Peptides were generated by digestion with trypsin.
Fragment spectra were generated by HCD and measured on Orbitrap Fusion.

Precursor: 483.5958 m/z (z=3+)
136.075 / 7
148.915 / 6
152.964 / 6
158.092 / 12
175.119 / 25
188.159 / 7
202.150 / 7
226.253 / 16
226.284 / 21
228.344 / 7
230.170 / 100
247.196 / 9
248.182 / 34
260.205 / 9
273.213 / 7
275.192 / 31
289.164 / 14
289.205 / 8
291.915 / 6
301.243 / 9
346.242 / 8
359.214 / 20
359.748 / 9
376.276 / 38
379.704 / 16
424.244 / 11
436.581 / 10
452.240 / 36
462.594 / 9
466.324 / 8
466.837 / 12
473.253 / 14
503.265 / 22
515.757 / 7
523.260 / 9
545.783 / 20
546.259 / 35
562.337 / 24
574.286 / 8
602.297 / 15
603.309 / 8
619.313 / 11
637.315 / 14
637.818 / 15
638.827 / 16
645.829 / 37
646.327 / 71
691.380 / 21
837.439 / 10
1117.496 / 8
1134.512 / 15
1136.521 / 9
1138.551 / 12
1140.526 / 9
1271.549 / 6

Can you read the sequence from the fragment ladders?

A neutral mass of 1447.766 Da follows from the precursor at m/z 483.5958 with charge 3+.

The y series goes from the C-terminus, and its starting value is water plus a proton (19.018):
y1 376.276: +357.258 = K(+229.16)
y? 562.337: +186.061 = a gap that may be W, or A + D, or E + G (this step gives no order)
y? 691.380: +129.043 = E
Gap from the last y ion to MH+: 757.39 = a gap, not read here

b series read N-terminus first; origin at a proton (1.007):
b1 359.214: +358.207 = E with the terminal +229.16
b2 473.253: +114.039 = N
b3 602.297: +129.044 = E

Across the two ladders, b 602.297 to the complement of y 691.380: 156.10 = R

Result: (tmt)-ENERE[186.061]K(tmt), incomplete where a mass is shown.

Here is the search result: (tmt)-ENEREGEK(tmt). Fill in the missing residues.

- GE: calculated 186.064, observed 186.061
Its calculated mass is 1447.767 Da, and the precursor gives 1447.766.

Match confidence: near certain, 99%
Ion assignments: 230.17 intact tag, 359.21 b(1), 376.28 y(1), 379.70 b(4)++, 424.24 y(5)++, 473.25 b(2), 545.78 y(7)++, 562.34 y(3), 602.30 b(3), 691.38 y(4)